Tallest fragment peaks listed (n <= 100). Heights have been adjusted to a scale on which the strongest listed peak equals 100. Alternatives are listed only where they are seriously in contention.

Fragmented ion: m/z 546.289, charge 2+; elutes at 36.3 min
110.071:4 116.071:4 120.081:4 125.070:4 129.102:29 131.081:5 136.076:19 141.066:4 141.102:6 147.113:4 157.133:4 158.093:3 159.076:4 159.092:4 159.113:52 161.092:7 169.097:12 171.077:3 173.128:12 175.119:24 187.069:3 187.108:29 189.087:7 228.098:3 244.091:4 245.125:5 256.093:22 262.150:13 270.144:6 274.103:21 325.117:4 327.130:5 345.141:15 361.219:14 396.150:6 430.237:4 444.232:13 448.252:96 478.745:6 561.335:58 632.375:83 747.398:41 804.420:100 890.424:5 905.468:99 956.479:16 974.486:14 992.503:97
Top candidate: VSTGDAISVSR (very strong, 99%)
Mods: none; Chemical formula: C44H78N14O18; Calculated monoisotopic mass: 1090.5619 Da; Intensity explained: 86%; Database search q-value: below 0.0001; Protein: Vesicle-fusing ATPase (A0A3Q7FAZ1); Residues: 34-44; Measured neutral mass: 1090.563 Da; Order not fixed by the main ion series: none
Ion assignments:
131.08	internal-TG-28
141.07	internal-TG-18
158.09	y_1-17
159.08	internal-TG
159.11	a_2
161.09	internal-ST-28
169.10	b_2-18
171.08	internal-ST-18
175.12	y_1
187.07	internal-DA
187.11	b_2
189.09	internal-ST
244.09	internal-GDA
245.13	y_2-17
256.09	internal-TGD-18
262.15	y_2
270.14	b_3-18
274.10	internal-TGD
345.14	internal-TGDA
361.22	y_3
430.24	y_4-18
444.23	y_9-18^2
448.25	y_4
561.34	y_5
632.38	y_6
747.40	y_7
804.42	y_8
905.47	y_9
974.49	y_10-18
992.50	y_10

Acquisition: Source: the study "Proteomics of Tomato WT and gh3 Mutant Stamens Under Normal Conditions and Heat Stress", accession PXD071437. Sample from Solanum lycopersicum. Proteomes of tomato Micro-Tom wild type and gh3 mutant stamens are compared. Stamens from 10 mm buds were sampled under normal conditions and after 5 days of heat stress. The design tests genotype and heat effects. The sample: strain: Micro-Tom; material: stamens from 10 mm floral buds. For digestion, trypsin was used. Acquisition instrument: Q Exactive.